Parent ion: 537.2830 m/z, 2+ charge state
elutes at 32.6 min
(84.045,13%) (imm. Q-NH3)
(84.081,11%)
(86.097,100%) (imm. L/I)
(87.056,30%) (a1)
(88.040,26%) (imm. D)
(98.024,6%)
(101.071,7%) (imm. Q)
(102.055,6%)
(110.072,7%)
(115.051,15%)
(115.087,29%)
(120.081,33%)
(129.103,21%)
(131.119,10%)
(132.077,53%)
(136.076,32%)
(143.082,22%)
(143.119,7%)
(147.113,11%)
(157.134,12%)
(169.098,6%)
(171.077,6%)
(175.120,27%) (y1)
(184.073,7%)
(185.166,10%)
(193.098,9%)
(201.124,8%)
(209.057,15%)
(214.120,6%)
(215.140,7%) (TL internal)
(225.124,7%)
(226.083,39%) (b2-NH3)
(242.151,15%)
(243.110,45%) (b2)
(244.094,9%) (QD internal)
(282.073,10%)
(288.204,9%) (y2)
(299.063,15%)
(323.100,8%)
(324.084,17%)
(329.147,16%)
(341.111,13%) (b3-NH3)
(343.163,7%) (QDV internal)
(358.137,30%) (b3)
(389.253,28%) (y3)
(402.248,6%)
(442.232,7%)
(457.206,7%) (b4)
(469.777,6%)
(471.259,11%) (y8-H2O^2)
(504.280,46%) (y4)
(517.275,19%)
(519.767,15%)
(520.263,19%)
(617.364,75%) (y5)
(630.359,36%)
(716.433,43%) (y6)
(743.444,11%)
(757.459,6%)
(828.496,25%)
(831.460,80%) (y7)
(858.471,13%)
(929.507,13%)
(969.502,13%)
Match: NQDVLDTLR (very high)
PTMs: none | Chemical formula: C44H76N14O17 | Calculated monoisotopic mass: 1072.5513 Da | Matched intensity: 51% | Backbone bonds with an ion: 7 of 8 | Neutral mass: 1072.551 Da

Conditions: The sample: organism: mouse cecal microbiota; treatment: 100% U-13C glucose labelling; medium: deoxygenated M9 medium with 0.3 g/L sodium thioglycolate; setting: anaerobic incubation. Peptides were produced with trypsin as the protease. Which instrument and fragmentation? Orbitrap Fusion Lumos and HCD.